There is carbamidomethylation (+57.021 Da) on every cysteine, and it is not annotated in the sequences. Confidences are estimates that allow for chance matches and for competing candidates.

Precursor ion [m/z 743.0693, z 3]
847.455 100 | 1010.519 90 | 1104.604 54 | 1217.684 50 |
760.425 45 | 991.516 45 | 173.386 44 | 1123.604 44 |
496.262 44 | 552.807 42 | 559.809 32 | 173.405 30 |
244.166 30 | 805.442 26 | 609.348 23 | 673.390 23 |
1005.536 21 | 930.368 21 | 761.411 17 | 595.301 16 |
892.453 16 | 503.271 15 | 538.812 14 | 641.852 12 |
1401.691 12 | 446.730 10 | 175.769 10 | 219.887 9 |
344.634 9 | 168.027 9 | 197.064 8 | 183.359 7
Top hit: VPFNHPLWILYSSGTTGIPK
Match confidence: 0.90
Modified residues: none
Calculated monoisotopic mass: 2226.1837 Da
Mass error: +1.1 ppm
Intensity explained: 68%
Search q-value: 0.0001
Source protein: Acetyl-coenzyme A synthetase (acsA3, A0A0D8FSF9)
Residues: 255-274
Neutral mass: 2226.186 Da
Order taken from the database: V1-H5, P6-L7, G14-I18, P19-K20
Annotated peaks: 847.455 = y9, 1010.519 = y10, 1104.604 = b9, 1217.684 = b10, 760.425 = y8, 991.516 = b8, 1123.604 = y11, 496.262 = b8++, 552.807 = b9++, 244.166 = y2, 805.442 = b7, 609.348 = b10++, 673.390 = y7, 595.301 = b5

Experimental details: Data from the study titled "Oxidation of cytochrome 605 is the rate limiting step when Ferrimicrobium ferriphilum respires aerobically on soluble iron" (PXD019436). The sample comes from Ferrimicrobium acidiphilum DSM 19497. Recorded for this sample: run type: fraction series; strain: DSM 19497; material: cells; fraction: basic reverse phase fraction 08. The proteins had been digested by trypsin. Spectra from Orbitrap Fusion, fragmentation method HCD.